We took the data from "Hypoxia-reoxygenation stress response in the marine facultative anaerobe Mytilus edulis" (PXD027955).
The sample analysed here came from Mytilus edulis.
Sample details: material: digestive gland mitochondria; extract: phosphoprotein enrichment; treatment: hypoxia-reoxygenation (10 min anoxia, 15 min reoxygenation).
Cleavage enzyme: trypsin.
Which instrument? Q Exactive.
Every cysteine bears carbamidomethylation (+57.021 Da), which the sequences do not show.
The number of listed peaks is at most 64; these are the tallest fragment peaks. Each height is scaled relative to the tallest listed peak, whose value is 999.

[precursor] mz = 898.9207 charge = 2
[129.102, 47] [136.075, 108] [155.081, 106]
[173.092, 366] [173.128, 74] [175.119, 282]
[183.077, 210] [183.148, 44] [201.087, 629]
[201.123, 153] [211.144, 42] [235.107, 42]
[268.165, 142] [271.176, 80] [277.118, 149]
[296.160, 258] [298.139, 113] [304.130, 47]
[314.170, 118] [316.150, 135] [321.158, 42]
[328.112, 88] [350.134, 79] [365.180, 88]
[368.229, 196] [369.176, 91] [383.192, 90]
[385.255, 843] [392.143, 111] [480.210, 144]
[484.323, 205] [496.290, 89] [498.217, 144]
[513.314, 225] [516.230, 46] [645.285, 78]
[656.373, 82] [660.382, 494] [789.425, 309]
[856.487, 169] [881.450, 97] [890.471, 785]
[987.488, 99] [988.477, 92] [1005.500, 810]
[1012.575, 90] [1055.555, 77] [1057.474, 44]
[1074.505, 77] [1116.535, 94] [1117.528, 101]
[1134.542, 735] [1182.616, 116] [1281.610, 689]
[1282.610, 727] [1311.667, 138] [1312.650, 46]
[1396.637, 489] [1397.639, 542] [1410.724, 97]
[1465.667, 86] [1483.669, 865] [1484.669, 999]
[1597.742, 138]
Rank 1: EALSDFEDTEFQPLR, 99%
Molecular formula: C79H117N19O29
Mass error: +0.2 ppm
Bond coverage: 12 of 14
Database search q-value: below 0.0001
Neutral mass: 1795.827 Da
Order not shown by the fragments: E1-A2, P13-L14
Marked peaks: a2 at 173.092; LS-CO internal at 173.128; y1 at 175.119; b2-H2O at 183.077; PL-CO internal at 183.148; b2 at 201.087; LS internal at 201.123; PL internal at 211.144; y2-NH3 at 271.176; FE internal at 277.118; b3-H2O at 296.160; LSD-H2O internal at 298.139; b3 at 314.170; LSD internal at 316.150; SDF internal at 350.134; y3-NH3 at 368.229; b4-H2O at 383.192; y3 at 385.255; DFE internal at 392.143; y4-NH3 at 496.290; b5-H2O at 498.217; y4 at 513.314; b5 at 516.230; b6-H2O at 645.285; y5 at 660.382; y6 at 789.425; y7 at 890.471; y8-H2O at 987.488; y8-NH3 at 988.477; y8 at 1005.500; y9-H2O at 1116.535; y9 at 1134.542; y10 at 1281.610; y10 M+1 at 1282.610; y11 at 1396.637; y11 M+1 at 1397.639; y12-H2O at 1465.667; y12 at 1483.669; y12 M+1 at 1484.669